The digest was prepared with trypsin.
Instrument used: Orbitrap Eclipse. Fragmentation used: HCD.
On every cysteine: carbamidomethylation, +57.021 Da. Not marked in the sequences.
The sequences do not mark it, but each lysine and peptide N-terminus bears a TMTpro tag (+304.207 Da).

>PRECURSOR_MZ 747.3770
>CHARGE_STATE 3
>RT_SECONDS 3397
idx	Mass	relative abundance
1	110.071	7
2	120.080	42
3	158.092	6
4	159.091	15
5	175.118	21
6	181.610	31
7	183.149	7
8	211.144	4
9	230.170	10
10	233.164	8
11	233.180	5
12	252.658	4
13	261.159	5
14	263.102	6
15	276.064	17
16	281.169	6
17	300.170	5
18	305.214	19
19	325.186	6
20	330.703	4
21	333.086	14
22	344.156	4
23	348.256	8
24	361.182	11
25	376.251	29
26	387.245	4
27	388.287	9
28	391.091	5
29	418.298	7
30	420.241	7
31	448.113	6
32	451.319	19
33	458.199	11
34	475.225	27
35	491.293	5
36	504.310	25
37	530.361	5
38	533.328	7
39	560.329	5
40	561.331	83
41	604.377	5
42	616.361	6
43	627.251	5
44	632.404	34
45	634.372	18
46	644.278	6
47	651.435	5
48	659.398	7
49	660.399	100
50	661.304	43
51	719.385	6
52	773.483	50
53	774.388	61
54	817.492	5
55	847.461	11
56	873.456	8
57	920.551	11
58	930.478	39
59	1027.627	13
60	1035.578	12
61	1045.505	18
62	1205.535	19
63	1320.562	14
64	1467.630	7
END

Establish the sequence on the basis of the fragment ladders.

Precursor m/z 747.3770, charge 3+, neutral mass 2239.109 Da.

y series, C-terminal residue first, counted from water plus a proton (19.018):
y1 175.118: +156.100 = R
y(n) 361.182: +186.064 = possibly W, or A + D, or E + G (order not shown)
y(n) 475.225: +114.043 = N
y(n) 661.304: +186.079 = W
y(n) 774.388: +113.084 = L/I
y(n) 873.456: +99.068 = V
y(n) 930.478: +57.022 = G
y(n) 1045.505: +115.027 = D
y(n) 1205.535: +160.030 = C(+57.02)
y(n) 1320.562: +115.027 = D
y(n) 1467.630: +147.068 = F
Last y ion to whole peptide (MH+): 772.49 = a gap, left open

b ladder (N-terminus first), start = proton (1.007):
b1 376.251: +375.244 = A with the terminal +304.21
b2 504.310: +128.059 = Q
b3 561.331: +57.021 = G
b4 660.399: +99.068 = V
b5 773.483: +113.084 = L/I
b6 920.551: +147.068 = F
b7 1035.578: +115.027 = D

Together the steps give AQGVLFDCDGVLWN[gap 186.064]R, with each open stretch written as its mass. Each L may be isoleucine.

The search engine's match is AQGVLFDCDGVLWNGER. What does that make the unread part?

GE accounts for the 186.064 gap (calc. 186.064).
Total: 2239.102 Da calculated, 2239.109 Da from the precursor.

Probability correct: 99%
Fragment annotation:
120.08 → immonium F
158.09 → y1-NH3+
159.09 → immonium W
175.12 → y1+
233.16 → LF-CO internal
261.16 → LF internal
263.10 → FD internal
276.06 → DC internal
300.17 → LW internal
305.21 → whole tag
333.09 → CDG internal
344.16 → y3-NH3+
348.26 → a1+
361.18 → y3+
376.25 → b1+
391.09 → DCD internal
448.11 → DCDG internal
458.20 → y4-NH3+
475.23 → y4+
504.31 → b2+
561.33 → b3+
632.40 → a4+
644.28 → y5-NH3+
660.40 → b4+
661.30 → y5+
773.48 → b5+
774.39 → y6+
873.46 → y7+
920.55 → b6+
930.48 → y8+
1035.58 → b7+
1045.51 → y9+
1205.54 → y10+
1320.56 → y11+
1467.63 → y12+